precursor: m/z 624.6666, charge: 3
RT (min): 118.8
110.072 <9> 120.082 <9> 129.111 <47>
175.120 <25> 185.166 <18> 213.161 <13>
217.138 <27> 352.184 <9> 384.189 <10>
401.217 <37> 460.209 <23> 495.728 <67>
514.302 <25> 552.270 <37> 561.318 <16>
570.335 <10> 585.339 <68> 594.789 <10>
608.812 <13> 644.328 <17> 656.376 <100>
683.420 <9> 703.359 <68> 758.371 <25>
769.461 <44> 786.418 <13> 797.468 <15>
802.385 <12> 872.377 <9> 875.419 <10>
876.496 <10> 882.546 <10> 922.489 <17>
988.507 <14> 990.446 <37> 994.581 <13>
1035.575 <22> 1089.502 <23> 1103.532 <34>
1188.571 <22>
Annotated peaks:
y1 +R	175.120
y3 +PE	401.217
y4 +L	514.302
y5 +A	585.339
y6 +A	656.376
y7 +L	769.461
y8 +L	882.546
b8^2	460.209
b9 +A	990.446
b9^2	495.728
b10 +L	1103.532
b10^2	552.270
b11^2 +L	608.812
b12^2 +A	644.328
y3-NH3	384.189
imm. H	110.072
Likeliest peptide: DPHHPYTAALLAALPER
Est. probability: 0.99
Modifications: none
Formula: C85H130N24O24
Calculated mass: 1870.9690 Da
Precursor error: +4.8 ppm
Bond coverage: 8 of 16
Protein match: Dipeptide ABC transporter, ATP-binding protein (dppDch1, Q2KC83)
Position in protein: 244-260
Protein's organism: Rhizobium etli
Stretches of unproven order: D1-A8, P15-E16

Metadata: The sample comes from Rhizobium etli CFN 42. The sample: strain: CFN42; material: bacteroids from root nodules; setting: symbiosis with Phaseolus vulgaris; time: 18 days post-inoculation. Enzymatic digestion was performed using trypsin. Spectra were acquired by HCD fragmentation; the instrument was LTQ.